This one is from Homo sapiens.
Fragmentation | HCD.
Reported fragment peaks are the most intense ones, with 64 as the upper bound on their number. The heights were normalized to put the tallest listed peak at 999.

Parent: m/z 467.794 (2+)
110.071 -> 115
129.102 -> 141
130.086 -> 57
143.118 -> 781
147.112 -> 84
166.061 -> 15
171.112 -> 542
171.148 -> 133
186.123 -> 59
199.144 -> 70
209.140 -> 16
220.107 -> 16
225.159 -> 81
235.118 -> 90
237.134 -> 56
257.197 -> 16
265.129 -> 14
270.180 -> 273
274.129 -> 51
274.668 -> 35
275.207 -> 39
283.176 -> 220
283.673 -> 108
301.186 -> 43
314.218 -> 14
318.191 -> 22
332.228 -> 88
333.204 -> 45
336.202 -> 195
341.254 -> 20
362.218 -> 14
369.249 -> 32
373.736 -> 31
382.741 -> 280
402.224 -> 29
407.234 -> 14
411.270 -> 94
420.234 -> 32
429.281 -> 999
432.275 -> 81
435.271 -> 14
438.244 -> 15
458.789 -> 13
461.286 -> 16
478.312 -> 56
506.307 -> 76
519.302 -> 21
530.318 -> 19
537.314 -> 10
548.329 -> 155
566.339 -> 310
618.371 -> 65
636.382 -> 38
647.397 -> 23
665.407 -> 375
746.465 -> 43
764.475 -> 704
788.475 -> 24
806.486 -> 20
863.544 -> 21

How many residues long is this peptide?
9 residues.

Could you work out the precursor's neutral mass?
The value is 933.573 Da, the product of (m/z − 1.00728) and 2.

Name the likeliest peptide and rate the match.
#1 AVVVHPGKK, probability 99%

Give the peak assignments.
110.071: imm H, 129.102: y1-H2O, 130.086: y1-NH3, 143.118: a2, 147.112: y1, 171.112: b2, 171.148: internal-VV-CO, 186.123: internal-GK, 199.144: internal-VV, 209.140: internal-VH-CO, 235.118: internal-HP, 237.134: internal-VH, 257.197: y2-H2O, 270.180: b3, 275.207: y2, 283.176: internal-PGK, 283.673: y5^2, 314.218: y3-H2O, 332.228: y3, 333.204: y6^2, 336.202: internal-VVH, 341.254: a4, 369.249: b4, 382.741: y7^2, 411.270: y4-H2O, 420.234: internal-HPGK, 429.281: y4, 432.275: y8^2, 435.271: internal-VVVH, 458.789: prec-H2O^2, 478.312: a5, 506.307: b5, 566.339: y5, 665.407: y6, 764.475: y7, 788.475: b8, 863.544: y8

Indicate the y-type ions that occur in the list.
y1, y2, y3, y4, y5, y6, y7 and y8.